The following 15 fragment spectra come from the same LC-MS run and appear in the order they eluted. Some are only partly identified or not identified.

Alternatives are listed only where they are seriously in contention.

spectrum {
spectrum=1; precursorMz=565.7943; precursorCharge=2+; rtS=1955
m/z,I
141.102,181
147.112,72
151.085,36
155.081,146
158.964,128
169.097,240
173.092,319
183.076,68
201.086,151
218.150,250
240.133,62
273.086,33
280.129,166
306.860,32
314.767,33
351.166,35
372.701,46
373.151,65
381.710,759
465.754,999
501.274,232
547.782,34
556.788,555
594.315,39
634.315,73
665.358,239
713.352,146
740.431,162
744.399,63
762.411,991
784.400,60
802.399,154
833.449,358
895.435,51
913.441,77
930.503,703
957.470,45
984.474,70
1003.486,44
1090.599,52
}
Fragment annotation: nothing assigned
Possible identities: none found

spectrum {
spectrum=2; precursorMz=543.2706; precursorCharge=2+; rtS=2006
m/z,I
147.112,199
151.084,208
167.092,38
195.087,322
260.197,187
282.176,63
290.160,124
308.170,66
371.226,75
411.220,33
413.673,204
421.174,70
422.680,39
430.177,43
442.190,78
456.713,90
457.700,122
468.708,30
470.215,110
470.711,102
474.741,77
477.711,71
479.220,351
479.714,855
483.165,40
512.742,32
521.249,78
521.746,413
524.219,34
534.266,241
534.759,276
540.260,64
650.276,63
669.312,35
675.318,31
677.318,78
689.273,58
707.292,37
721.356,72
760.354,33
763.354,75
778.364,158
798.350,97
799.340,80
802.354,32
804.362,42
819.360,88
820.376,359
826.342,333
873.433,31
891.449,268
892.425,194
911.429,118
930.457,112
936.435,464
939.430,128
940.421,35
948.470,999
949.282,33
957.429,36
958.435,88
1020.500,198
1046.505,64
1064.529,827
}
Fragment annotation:
147.112	y1 +K
260.197	y2 +L
411.220	y3 +E[Cation:Na]
540.260	y4 +E
677.318	y5 +H
778.364	y6 +T
891.449	y7 +L
948.470	y8 +G
474.741	y8++
195.087	b2 +HG
308.170	b3 +L
675.318	b6 +THE
826.342	b7 +E[Cation:Na]
413.673	b7++
939.430	b8 +L
470.215	b8++
760.354	y6-H2O
873.433	y7-H2O
930.457	y8-H2O
290.160	b3-H2O
167.092	a2
798.350	a7
911.429	a8
534.266	precursor-H2O++
534.759	precursor-NH3++
Possible identities:
- HGLTHEELK plus a sodium ion in place of a proton (+21.982 Da), site not determined: 90%

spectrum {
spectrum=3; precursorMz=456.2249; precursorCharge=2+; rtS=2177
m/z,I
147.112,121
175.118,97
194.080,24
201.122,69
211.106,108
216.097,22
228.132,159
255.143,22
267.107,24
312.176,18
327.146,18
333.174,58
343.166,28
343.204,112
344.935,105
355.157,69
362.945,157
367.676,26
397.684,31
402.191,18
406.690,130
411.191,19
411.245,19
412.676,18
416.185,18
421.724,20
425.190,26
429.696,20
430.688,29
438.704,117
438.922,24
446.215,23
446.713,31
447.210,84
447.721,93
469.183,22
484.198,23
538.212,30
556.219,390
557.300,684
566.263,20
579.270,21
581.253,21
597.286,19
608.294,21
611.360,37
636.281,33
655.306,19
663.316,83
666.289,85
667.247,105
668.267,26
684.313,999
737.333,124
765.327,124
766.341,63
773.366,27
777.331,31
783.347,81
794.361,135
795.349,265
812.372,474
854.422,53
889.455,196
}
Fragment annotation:
147.112	y1 +K
355.157	y3 +GE[Cation:Na]
484.198	y4 +E
597.286	y5 +L
684.313	y6 +S
812.372	y7 +Q
406.690	y7++
228.132	b2 +VQ
765.327	b7
579.270	y5-H2O
794.361	y7-H2O
795.349	y7-NH3
397.684	y7-H2O++
211.106	b2-NH3
201.122	internal-SL
216.097	internal-QS
Possible identities:
- VQSLEGEK with a sodium ion in place of a proton (+21.982 Da) (unlocalised): 90%

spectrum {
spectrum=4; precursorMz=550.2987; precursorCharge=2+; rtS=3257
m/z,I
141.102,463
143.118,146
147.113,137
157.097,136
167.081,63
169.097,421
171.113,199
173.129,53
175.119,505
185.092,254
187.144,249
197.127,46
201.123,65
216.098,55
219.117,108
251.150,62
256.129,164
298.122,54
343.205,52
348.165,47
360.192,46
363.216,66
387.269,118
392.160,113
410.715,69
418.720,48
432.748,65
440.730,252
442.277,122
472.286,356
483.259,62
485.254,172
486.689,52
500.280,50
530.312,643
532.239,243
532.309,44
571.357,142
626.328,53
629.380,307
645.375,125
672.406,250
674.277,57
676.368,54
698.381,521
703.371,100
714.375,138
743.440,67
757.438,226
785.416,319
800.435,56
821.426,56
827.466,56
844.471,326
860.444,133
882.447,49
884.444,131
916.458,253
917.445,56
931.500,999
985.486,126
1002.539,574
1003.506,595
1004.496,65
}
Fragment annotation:
175.119	y1 +R
884.444	y8
985.486	y9 +T
698.381	b7
197.127	b2-H2O
187.144	a2
Possible identities:
- LTADSPIPER picked at isotope +1: 55%

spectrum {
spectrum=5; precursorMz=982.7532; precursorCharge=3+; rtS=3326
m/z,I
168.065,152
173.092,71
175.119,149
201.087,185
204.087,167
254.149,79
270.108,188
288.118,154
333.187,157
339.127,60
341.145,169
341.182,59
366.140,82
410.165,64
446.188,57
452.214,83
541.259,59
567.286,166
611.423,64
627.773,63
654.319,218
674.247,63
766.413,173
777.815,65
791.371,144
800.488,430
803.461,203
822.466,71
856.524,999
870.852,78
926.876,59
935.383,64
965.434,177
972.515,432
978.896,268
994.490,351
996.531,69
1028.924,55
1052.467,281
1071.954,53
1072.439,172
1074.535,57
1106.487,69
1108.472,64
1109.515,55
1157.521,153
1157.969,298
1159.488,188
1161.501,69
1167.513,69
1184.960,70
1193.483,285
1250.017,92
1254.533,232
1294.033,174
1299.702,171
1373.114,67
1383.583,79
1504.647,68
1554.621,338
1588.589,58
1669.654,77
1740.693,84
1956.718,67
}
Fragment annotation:
175.119	y1 +R
333.187	y3 +SA
567.286	y5 +SF
654.319	y6 +S
791.371	y7 +H
965.434	y9 +SS
1052.467	y10 +S
1167.513	y11 +D
1254.533	y12 +S
627.773	y12++
1383.583	y13 +E
1554.621	y15 +GN
777.815	y15++
1669.654	y16 +D
1740.693	y17 +A
870.852	y17++
935.383	y18++ +E
978.896	y19++ +S
1071.954	y21++ +SV
1157.969	y23++ +GD
1193.483	y24++ +A
1250.017	y25++ +L
201.087	b2 +AE
288.118	b3 +S
446.188	b5 +AS
926.876	y18-NH3++
1184.960	y24-NH3++
270.108	b3-H2O
341.145	b4-H2O
541.259	b6-H2O
173.092	a2
Possible identities:
- AESASLAGDSVSEADGNESDSSSHSSFSAR picked at isotope +2: 99%
Share of listed intensity explained: 47%
Backbone bonds with an ion: 21 of 29
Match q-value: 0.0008

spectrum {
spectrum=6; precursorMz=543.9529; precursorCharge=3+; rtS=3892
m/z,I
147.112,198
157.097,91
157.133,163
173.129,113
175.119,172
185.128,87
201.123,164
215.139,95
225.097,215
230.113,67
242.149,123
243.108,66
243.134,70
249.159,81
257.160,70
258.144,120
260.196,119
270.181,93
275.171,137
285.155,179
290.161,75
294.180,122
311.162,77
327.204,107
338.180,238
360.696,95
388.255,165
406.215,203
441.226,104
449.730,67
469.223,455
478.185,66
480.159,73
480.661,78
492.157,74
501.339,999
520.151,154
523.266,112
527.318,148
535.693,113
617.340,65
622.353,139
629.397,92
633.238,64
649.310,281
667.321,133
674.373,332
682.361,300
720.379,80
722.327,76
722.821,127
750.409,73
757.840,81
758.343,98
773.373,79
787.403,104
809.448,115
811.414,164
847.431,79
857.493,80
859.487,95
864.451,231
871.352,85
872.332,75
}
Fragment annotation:
147.112	y1 +K
294.180	y2 +F
622.353	y5 +TQV
750.409	y6 +Q
864.451	y7 +N
225.097	b2 +HS
338.180	b3 +L
469.223	b4 +M
667.321	b6 +PT
847.431	y7-NH3
649.310	b6-H2O
441.226	a4
Possible identities:
- HSLMPTVNQTQVFK: 99%
Share of listed intensity explained: 25%
Backbone bonds with an ion: 9 of 13
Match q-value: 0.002

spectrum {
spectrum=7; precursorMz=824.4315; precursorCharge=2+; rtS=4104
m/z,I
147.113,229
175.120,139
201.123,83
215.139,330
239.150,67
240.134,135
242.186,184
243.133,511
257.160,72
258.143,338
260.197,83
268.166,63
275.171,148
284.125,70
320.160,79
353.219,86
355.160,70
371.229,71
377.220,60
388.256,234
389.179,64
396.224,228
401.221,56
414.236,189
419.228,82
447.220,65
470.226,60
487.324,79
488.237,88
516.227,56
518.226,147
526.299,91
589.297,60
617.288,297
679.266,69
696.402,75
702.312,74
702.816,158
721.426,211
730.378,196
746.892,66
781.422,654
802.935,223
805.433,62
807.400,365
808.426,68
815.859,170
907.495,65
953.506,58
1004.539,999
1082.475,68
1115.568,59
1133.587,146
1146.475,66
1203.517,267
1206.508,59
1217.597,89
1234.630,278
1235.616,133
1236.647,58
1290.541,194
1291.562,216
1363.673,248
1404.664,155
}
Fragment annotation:
147.113	y1 +K
275.171	y2 +Q
388.256	y3 +I
487.324	y4 +V
721.426	y6 +AY
907.495	y8 +GE
1004.539	y9 +P
1133.587	y10 +E
1234.630	y11 +T
1363.673	y12 +E
414.236	b3 +[Carbamyl]-LKE
257.160	y2-H2O
258.143	y2-NH3
371.229	y3-NH3
1115.568	y10-H2O
1217.597	y11-NH3
268.166	b2-NH3
396.224	b3-H2O
284.125	internal-EPG
355.160	internal-PGEA
488.237	internal-KETE
518.226	internal-PGEAY
Possible identities:
- [Carbamyl]-LKETEPGEAYVIQK: 70%
- LK[Carbamyl]ETEPGEAYVIQK: 20%

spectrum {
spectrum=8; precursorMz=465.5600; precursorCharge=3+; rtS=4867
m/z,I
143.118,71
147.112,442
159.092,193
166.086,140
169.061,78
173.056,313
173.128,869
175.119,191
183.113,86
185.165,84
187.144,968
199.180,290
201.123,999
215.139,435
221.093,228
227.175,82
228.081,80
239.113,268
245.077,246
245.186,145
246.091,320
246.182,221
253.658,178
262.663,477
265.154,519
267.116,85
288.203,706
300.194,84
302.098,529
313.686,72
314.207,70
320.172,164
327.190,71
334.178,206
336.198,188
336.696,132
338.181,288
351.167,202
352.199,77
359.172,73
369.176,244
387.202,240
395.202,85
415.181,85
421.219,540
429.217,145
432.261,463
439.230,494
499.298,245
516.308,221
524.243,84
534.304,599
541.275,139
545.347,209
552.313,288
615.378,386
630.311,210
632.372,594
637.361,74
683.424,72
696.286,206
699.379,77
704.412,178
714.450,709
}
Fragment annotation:
147.112	y1 +K
524.243	y4 +ELC[Dioxidation]
696.286	y6 +GD
201.123	b2 +SL
338.181	b3 +H
439.230	b4 +T
552.313	b5 +L
699.379	b6 +F
183.113	b2-H2O
320.172	b3-H2O
421.219	b4-H2O
534.304	b5-H2O
173.128	a2
302.098	internal-GDE
352.199	internal-LHT
415.181	internal-GDEL
Possible identities:
- SLHTLFGDELC[Dioxidation]K: 85%
Share of listed intensity explained: 33%
Backbone bonds with an ion: 7 of 11
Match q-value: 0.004

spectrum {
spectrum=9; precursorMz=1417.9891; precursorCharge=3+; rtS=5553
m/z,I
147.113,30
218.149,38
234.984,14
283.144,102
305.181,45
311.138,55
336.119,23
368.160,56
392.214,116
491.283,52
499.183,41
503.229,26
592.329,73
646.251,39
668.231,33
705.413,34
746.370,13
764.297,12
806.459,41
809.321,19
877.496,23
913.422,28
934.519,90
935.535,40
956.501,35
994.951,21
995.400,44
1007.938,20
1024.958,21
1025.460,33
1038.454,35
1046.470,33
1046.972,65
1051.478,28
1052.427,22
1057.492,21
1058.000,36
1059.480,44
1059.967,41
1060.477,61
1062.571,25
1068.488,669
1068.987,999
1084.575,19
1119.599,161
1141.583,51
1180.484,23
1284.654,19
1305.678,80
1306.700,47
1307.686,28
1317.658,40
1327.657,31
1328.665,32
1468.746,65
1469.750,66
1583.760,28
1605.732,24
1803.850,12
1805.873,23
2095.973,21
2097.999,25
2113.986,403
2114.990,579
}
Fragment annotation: nothing assigned
Possible identities: unknown

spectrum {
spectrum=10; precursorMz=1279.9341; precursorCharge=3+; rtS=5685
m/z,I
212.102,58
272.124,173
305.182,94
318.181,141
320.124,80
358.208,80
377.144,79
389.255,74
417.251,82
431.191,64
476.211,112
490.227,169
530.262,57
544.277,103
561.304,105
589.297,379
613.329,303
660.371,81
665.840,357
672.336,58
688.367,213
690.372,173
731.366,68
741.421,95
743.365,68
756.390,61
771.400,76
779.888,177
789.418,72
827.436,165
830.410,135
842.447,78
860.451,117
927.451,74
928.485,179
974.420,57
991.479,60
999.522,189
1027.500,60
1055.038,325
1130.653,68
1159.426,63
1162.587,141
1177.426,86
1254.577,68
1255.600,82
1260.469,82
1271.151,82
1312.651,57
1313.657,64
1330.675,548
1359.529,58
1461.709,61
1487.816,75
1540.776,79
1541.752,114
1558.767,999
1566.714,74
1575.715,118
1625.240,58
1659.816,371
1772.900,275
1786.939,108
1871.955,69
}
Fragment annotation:
305.182	y3 +GTK
690.372	y7
827.436	y8 +H
928.485	y9 +T
999.522	y10 +A
1162.587	y11 +Y
1330.675	y13 +PA
665.840	y13++
1461.709	y14 +M
731.366	y14++
1558.767	y15 +P
779.888	y15++
1659.816	y16 +T
830.410	y16++
1772.900	y17 +L
1871.955	y18 +V
1575.715	y29++
272.124	b3 +VGD
476.211	b5 +FG
589.297	b6 +L
688.367	b7 +V
789.418	b8 +T
860.451	b9 +A
1625.240	b30++
1313.657	y13-NH3
1541.752	y15-NH3
1566.714	y29-H2O++
771.400	b8-H2O
842.447	b9-H2O
561.304	a6
660.371	a7
318.181	internal-FGL
320.124	internal-GDF
377.144	internal-GDFG
417.251	internal-FGLV
Possible identities:
- VGDFGLVTAMDQ[Deamidated]DEEEQTVLTPMPAYATHTGQVGTK: 45%
- VGDFGLVTAMDQDEEEQ[Deamidated]TVLTPMPAYATHTGQVGTK: 45%

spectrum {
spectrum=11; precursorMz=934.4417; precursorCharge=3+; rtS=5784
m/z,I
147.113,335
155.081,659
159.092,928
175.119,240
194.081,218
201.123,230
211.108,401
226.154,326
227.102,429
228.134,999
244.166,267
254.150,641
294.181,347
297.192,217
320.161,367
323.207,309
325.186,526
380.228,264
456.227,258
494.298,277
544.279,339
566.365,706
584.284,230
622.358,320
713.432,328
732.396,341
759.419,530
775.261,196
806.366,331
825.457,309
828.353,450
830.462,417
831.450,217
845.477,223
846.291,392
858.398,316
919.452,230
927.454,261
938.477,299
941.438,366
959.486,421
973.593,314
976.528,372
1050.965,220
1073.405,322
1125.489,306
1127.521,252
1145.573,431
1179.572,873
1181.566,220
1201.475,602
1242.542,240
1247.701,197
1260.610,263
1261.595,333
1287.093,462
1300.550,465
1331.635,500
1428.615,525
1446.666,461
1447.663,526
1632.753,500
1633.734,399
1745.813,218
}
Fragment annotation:
147.113	y1 +K
294.181	y2 +F
494.298	y4 +SL
622.358	y5 +Q
759.419	y6 +H
830.462	y7 +A
959.486	y8 +E
1145.573	y9 +W
1260.610	y10 +D
1331.635	y11 +A
1446.666	y12 +D
1632.753	y13 +W
1745.813	y14 +L
1287.093	y22++
858.398	y22+++
228.134	b2 +VQ
325.186	b3 +P
1050.965	y17-NH3++
211.108	b2-NH3
297.192	a3
254.150	internal-PGV
456.227	internal-PGVAM
584.284	internal-PGVAMQ
159.092	immonium W
1447.663	y12 M+1
Possible identities:
- VQPGVAMQEDLWDADWEAHQSLFK picked at isotope +1: 99%
Share of listed intensity explained: 44%
Backbone bonds with an ion: 15 of 23
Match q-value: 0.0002

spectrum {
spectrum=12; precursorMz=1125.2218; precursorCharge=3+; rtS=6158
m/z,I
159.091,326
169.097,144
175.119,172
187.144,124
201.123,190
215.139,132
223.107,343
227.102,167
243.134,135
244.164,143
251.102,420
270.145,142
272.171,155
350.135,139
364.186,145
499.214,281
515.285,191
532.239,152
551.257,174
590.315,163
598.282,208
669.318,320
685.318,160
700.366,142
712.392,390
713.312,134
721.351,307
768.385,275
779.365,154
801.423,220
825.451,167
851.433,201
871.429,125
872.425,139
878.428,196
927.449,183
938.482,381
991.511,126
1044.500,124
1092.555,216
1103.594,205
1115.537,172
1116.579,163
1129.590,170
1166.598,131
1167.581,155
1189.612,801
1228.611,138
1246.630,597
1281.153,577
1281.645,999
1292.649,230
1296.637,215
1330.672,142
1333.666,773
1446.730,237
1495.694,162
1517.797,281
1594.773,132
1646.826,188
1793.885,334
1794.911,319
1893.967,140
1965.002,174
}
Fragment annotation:
175.119	y1 +R
712.392	y6
1092.555	y10
1189.612	y11 +P
1246.630	y12 +G
1333.666	y13 +S
1517.797	y15 +AI
1646.826	y16 +E
1793.885	y17 +F
1281.153	y25++
1330.672	y26++ +V
251.102	b2 +SY
364.186	b3 +I
713.312	b6 +EGY
1228.611	y12-H2O
938.482	y18-NH3++
532.239	b5-H2O
223.107	a2
685.318	a6
169.097	internal-PA
201.123	internal-IS
215.139	internal-IE-CO
243.134	internal-IE
350.135	internal-EGY
499.214	internal-PSQAD
598.282	internal-PSQADV
1281.645	y25++ M+1
Possible identities:
- SYIEGYVPSQADVAVFEAISGPPPADLCHALR picked at isotope +1: 90%
Share of listed intensity explained: 56%
Backbone bonds with an ion: 13 of 31
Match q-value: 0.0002

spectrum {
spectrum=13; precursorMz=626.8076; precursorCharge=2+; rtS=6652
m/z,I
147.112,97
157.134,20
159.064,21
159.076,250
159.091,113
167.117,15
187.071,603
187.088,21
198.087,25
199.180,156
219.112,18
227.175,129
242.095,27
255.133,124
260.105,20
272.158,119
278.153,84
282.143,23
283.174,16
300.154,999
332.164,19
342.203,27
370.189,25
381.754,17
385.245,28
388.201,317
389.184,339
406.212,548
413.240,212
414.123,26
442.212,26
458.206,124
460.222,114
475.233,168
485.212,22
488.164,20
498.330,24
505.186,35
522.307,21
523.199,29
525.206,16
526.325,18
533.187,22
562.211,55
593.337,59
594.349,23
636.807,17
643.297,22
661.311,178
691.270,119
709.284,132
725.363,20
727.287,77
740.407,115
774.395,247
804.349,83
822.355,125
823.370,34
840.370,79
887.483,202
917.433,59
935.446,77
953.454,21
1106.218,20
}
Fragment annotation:
147.112	y1 +K
278.153	y2 +M
406.212	y3 +Q
727.287	y5 +WC[Dioxidation]
840.370	y6 +L
953.454	y7 +L
187.071	b2 +DA
300.154	b3 +L
413.240	b4 +L
526.325	b5 +L
388.201	y3-H2O
389.184	y3-NH3
523.199	y4-H2O
282.143	b3-H2O
159.076	a2
272.158	a3
385.245	a4
498.330	a5
199.180	internal-LL-CO
227.175	internal-LL
260.105	internal-QM
159.091	immonium W
Possible identities:
- DALLLWC[Dioxidation]QMK: 80%
- DALLLW[Dioxidation]CQMK: 10%

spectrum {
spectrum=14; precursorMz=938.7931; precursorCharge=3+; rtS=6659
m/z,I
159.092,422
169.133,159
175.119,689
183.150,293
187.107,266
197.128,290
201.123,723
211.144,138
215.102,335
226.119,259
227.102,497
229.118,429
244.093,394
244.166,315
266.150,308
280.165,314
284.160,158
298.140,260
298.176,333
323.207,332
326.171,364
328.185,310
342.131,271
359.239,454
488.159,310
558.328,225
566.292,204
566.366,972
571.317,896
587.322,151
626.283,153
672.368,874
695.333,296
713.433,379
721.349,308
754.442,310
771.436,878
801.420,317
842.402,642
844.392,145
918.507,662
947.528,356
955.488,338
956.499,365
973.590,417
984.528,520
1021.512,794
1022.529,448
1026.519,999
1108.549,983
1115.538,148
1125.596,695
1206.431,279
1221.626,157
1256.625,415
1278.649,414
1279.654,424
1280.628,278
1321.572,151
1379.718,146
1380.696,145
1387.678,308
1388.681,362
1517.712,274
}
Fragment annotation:
175.119	y1 +R
359.239	y3 +LA
571.317	y5 +PD
672.368	y6 +T
771.436	y7 +V
918.507	y8 +F
1021.512	y9 +C
1108.549	y10 +S
1221.626	y11 +L
1278.649	y12 +G
229.118	b2 +DL
1321.572	b13
298.140	b3-H2O
1517.712	b15-H2O
201.123	a2
280.165	internal-VTP-H2O
298.176	internal-VTP
326.171	internal-PDL
1279.654	y12 M+1
Possible identities:
- DLSSPSQYDTGVALTGLSCFVTPDLAR picked at isotope +1: 98%
Share of listed intensity explained: 40%
Backbone bonds with an ion: 12 of 26
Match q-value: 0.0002

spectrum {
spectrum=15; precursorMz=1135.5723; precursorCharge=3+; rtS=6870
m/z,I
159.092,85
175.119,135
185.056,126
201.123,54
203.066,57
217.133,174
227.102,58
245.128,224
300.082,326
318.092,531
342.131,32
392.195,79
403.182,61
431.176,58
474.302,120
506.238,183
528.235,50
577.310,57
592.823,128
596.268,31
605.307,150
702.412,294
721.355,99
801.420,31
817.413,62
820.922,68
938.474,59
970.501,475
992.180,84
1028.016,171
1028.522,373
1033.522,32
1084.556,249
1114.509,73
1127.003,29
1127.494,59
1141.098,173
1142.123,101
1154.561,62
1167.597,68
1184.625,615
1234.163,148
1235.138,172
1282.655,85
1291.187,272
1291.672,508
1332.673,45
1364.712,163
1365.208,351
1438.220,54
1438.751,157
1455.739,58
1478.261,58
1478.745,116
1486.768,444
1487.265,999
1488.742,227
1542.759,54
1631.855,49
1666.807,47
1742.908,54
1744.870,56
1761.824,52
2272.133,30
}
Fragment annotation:
175.119	y1 +R
474.302	y4 +SLV
702.412	y6 +VE
1028.522	y9 +PND
1184.625	y10 +R
592.823	y10++
820.922	y14++
970.501	y16++ +WI
1028.016	y17++ +D
1084.556	y18++ +L
1141.098	y19++ +L
1234.163	y21++ +VS
1291.187	y22++ +N
1364.712	y23++ +F
1438.220	y24++ +F
1486.768	y25++ +P
203.066	b2 +DS
318.092	b3 +D
431.176	b4 +L
528.235	b5 +P
1167.597	y10-NH3
1282.655	y11-NH3
1478.261	y25-NH3++
185.056	b2-H2O
300.082	b3-H2O
1744.870	b15-H2O
403.182	a4
201.123	internal-SL
217.133	internal-PF-CO
245.128	internal-PF
392.195	internal-PFF
506.238	internal-PFFN
605.307	internal-PFFNV
159.092	immonium W
1365.208	y23++ M+1
1487.265	y25++ M+1
Possible identities:
- DSDLPFFNVSLLDWINVQDRPNDVESLVR picked at isotope +2: 95%
Share of listed intensity explained: 76%
Backbone bonds with an ion: 17 of 28
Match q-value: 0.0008

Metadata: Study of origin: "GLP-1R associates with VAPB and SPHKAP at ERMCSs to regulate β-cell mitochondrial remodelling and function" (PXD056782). The sample under study is from Rattus norvegicus. Experimental condition: material: beta cell line (insulinoma cells); extract: anti-FLAG co-immunoprecipitate, on-bead tryptic digest. The sample was digested using trypsin. Instrument and fragmentation method: Q Exactive, HCD.